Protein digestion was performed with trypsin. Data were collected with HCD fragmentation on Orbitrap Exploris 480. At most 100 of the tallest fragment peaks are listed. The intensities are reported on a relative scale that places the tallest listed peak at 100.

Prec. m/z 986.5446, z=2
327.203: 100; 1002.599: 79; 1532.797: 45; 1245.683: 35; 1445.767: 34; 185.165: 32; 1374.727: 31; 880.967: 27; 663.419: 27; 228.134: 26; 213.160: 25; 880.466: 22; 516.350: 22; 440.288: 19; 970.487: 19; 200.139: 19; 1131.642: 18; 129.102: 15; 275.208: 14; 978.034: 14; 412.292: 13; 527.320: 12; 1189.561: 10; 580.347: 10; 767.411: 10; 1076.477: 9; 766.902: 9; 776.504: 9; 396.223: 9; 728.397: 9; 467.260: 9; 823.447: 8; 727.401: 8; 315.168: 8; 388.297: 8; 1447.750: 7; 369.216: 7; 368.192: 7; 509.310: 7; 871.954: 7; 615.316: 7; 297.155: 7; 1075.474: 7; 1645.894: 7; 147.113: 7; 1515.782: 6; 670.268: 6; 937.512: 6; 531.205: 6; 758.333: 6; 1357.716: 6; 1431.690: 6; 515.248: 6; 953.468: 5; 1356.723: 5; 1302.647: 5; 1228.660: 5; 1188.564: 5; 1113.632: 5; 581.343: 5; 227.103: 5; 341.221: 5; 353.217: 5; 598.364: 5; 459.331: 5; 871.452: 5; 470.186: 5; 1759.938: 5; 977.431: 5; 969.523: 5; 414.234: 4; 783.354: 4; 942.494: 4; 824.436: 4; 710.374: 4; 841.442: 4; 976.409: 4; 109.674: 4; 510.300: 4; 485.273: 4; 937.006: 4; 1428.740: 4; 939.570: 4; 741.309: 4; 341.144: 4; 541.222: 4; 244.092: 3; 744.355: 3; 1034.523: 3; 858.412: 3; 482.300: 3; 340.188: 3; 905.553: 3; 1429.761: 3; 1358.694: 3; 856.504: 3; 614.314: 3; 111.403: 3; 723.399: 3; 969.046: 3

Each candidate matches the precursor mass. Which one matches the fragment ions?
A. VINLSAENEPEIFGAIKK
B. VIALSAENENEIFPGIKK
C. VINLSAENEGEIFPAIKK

A; VINLSAENEPEIFGAIKK.

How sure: 99%
Explained peaks: 129.102 y1-H2O | 147.113 y1 | 185.165 a2 | 200.139 internal IN-CO | 213.160 b2 | 227.103 internal EP | 228.134 internal IN | 244.092 internal EN | 275.208 y2 | 297.155 internal NLS-H2O | 315.168 internal NLS | 327.203 b3 | 340.188 internal PEI | 341.144 internal NEP | 341.221 internal INL | 388.297 y3 | 412.292 a4 | 440.288 b4 | 459.331 y4 | 470.186 internal ENEP | 509.310 b5-H2O | 516.350 y5 | 527.320 b5 | 580.347 b6-H2O | 615.316 internal PEIFGA | 663.419 y6 | 710.374 b7-NH3 | 727.401 b7 | 766.902 y14++ | 767.411 y14++ isotope | 776.504 y7 | 823.447 y15++ | 841.442 b8 | 871.452 y16-H2O++ | 871.954 y16-NH3++ | 880.466 y16++ | 880.967 y16++ isotope | 905.553 y8 | 937.006 y17++ | 937.512 y17++ isotope | 942.494 a9 | 953.468 b9-NH3 | 970.487 b9 | 978.034 p-NH3++ | 1002.599 y9 | 1113.632 y10-H2O | 1131.642 y10 | 1228.660 y11-NH3 | 1245.683 y11 | 1356.723 y12-H2O | 1357.716 y12-H2O isotope | 1374.727 y12 | 1428.740 y13-NH3 | 1445.767 y13 | 1515.782 y14-NH3 | 1532.797 y14 | 1645.894 y15 | 1759.938 y16